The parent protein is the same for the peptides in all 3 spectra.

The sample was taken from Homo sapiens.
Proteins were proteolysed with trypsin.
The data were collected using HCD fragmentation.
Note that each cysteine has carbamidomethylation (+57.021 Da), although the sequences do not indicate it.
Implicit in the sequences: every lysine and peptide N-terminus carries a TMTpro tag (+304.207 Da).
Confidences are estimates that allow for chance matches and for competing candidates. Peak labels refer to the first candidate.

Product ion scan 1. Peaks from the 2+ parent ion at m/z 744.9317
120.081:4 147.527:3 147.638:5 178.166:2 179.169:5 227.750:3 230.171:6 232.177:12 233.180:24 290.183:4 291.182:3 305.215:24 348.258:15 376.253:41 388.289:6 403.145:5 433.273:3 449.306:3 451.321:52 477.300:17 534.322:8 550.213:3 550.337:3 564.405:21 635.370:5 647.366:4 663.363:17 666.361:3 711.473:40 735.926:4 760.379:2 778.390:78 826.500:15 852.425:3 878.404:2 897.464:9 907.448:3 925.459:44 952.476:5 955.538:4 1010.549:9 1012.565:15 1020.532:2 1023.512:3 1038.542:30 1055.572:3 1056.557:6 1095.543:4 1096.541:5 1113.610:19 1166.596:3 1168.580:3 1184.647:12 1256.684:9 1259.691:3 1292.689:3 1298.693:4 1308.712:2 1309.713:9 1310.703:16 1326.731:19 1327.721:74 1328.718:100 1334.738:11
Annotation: 451.32 y1+ | 564.41 y2+ | 711.47 y3+ | 826.50 y4+ | 955.54 y5+ | 1012.57 y6+ | 1113.61 y7+ | 376.25 b1+ | 477.30 b2+ | 534.32 b3+ | 663.36 b4+ | 778.39 b5+ | 925.46 b6+ | 1038.54 b7+ | 760.38 b5-H2O+ | 907.45 b6-H2O+ | 1020.53 b7-H2O+ | 348.26 a1+ | 449.31 a2+ | 635.37 a4+ | 897.46 a6+ | 1010.55 a7+ | 735.93 precursor-H2O++ | 403.15 int TGED | 120.08 imm F | 305.22 intact tag
Rank 1: ATGEDFLK (confidence 0.99)

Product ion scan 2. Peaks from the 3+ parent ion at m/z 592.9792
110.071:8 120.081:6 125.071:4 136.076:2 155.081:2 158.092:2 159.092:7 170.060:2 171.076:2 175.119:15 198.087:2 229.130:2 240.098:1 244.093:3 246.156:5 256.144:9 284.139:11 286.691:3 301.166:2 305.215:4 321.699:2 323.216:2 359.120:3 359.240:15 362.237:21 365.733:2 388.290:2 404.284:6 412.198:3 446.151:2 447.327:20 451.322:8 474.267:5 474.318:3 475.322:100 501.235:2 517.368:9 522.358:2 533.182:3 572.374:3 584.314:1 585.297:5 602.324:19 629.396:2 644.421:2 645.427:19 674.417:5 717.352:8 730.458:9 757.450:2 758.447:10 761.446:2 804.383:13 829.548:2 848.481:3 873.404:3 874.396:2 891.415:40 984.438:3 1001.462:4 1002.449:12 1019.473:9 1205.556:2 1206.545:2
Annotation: 175.12 y1+ | 246.16 y2+ | 359.24 y3+ | 474.27 y4+ | 602.32 y5+ | 717.35 y6+ | 804.38 y7+ | 891.42 y8+ | 1019.47 y9+ | 1205.56 y10+ | 362.24 b1+ | 475.32 b2+ | 572.37 b3+ | 758.45 b4+ | 158.09 y1-NH3+ | 229.13 y2-NH3+ | 584.31 y5-H2O+ | 585.30 y5-NH3+ | 873.40 y8-H2O+ | 874.40 y8-NH3+ | 1001.46 y9-H2O+ | 1002.45 y9-NH3+ | 501.24 y9-H2O++ | 447.33 a2+ | 730.46 a4+ | 244.09 int DQ | 256.14 int PW-CO | 284.14 int PW | 359.12 int DQD | 412.20 int PWQ | 446.15 int SDQD | 159.09 imm W | 305.22 intact tag
Rank 1: GLPWQSSDQDIAR (confidence 0.99)

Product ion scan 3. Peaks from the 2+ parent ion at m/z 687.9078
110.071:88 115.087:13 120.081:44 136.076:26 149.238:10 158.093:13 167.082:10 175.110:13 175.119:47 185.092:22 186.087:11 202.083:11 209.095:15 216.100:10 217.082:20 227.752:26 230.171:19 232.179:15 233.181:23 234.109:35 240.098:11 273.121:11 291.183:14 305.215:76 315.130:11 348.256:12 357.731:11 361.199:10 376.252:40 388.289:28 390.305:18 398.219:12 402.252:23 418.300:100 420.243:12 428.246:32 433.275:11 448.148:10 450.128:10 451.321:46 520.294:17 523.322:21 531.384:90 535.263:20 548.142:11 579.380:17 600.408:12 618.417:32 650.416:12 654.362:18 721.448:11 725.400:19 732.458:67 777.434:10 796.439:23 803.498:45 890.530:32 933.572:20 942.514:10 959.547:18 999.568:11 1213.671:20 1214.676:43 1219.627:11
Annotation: 451.32 y1+ | 579.38 y2+ | 650.42 y3+ | 721.45 y4+ | 999.57 y6+ | 376.25 b1+ | 523.32 b2+ | 654.36 b3+ | 725.40 b4+ | 796.44 b5+ | 348.26 a1+ | 120.08 imm F | 305.22 intact tag
Rank 1: AFMAAQK (confidence 0.99)

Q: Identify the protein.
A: Epithelial splicing regulatory protein 1 (ESRP1, Q6NXG1).

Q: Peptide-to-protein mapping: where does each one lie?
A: GLPWQSSDQDIAR (231-243), ATGEDFLK (300-307), AFMAAQK (501-507).

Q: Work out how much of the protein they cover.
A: Out of 681 residues, 28; that is 4%.